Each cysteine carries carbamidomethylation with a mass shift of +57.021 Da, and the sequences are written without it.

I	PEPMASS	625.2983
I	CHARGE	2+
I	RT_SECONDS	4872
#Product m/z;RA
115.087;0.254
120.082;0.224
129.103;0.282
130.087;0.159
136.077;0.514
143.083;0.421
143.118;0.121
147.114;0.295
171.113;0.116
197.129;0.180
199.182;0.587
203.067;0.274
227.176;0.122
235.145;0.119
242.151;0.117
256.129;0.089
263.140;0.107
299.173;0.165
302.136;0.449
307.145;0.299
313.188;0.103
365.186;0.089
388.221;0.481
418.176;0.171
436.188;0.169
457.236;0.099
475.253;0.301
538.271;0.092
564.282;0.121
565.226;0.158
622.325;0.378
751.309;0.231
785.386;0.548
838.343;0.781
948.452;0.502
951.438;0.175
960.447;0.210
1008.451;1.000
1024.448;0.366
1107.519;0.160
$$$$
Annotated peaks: 147.114 (y1 +K), 307.145 (y2 +C), 436.188 (y3 +E), 565.226 (y4 +E), 751.309 (y5 +W), 838.343 (y6 +S), 951.438 (y7 +L), 1008.451 (y8 +G), 1107.519 (y9 +V), 143.083 (b2 +AA), 242.151 (b3 +V), 299.173 (b4 +G), 129.103 (y1-H2O), 130.087 (y1-NH3), 418.176 (y3-H2O), 115.087 (a2), 143.118 (int AV-CO), 171.113 (int AV)
Candidates: {"AAVGLSWEECK": "99%"}
PTMs: only the fixed ones
Chemical formula: C54H84N14O18S
Calculated monoisotopic mass: 1248.5809 Da
Share of listed intensity explained: 46%
Bond coverage: 9 of 10
Protein match: Fatty acid synthase (FASN, P49327)
Measured neutral mass: 1248.582 Da
Stretches of unproven order: none

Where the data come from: The sample under study is from Homo sapiens. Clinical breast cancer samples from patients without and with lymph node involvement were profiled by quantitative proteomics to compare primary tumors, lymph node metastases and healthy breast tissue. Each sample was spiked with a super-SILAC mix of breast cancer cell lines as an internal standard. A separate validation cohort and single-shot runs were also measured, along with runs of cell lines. The sample: material: cell line. Fragmentation method: HCD.